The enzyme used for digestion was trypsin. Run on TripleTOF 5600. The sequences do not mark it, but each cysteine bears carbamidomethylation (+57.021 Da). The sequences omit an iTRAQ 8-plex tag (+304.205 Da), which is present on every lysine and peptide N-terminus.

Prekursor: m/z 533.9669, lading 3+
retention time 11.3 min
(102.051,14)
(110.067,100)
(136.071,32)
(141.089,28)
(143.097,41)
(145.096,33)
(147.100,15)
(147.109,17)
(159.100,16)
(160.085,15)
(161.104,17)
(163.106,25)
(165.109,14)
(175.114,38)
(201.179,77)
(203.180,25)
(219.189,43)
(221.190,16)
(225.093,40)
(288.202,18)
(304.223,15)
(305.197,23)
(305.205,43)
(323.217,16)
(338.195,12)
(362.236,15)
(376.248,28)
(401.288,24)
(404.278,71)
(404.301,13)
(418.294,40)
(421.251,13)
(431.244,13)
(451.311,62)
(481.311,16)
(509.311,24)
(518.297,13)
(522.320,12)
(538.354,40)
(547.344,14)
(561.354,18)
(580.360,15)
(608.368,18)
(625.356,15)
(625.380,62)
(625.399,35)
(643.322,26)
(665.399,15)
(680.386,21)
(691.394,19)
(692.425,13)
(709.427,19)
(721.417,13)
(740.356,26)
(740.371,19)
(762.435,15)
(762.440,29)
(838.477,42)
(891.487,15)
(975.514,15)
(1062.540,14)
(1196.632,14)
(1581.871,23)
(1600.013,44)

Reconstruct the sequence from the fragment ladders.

Charge 3+ and m/z 533.9669 put the neutral mass of the precursor at 1598.879 Da.

Reading from the C-terminal end, the y series starts at water plus a proton (19.018):
y2 288.202: +269.184 = a mass that would fit L/I + R
y3 401.288: +113.086 = L/I
y4 538.354: +137.066 = H
y5 625.380: +87.026 = S
y6 762.435: +137.055 = H
y7 891.487: +129.052 = E
y ion 1196.632: +305.145 = residues not identified by this step
Mass difference, last y ion to MH+: 403.25 = V with the terminal +304.21

b series, reading in from the N-terminus, initial value a proton (1.007):
b1 404.278: +403.271 = V with the terminal +304.21
b3 608.368: +204.090 = a mass that would fit F + G
b4 709.427: +101.059 = T
b5 838.477: +129.050 = E

Combined: V[gap 204.090]TEHSHL[gap 269.184]. These steps give only the mass of each gap. I and L are not distinguished.

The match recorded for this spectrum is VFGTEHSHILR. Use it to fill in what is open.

204.090: FG, 204.090 by calculation
269.184: LR, 269.185 by calculation
Whole peptide: calculated 1598.884 Da, measured 1598.879.

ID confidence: 99%
Peak identities: 288.202 -> y2; 401.288 -> y3; 538.354 -> y4; 625.380 -> y5; 762.435 -> y6; 891.487 -> y7; 1196.632 -> y10; 404.278 -> b1; 608.368 -> b3; 709.427 -> b4; 838.477 -> b5; 975.514 -> b6; 1062.540 -> b7; 691.394 -> b4-H2O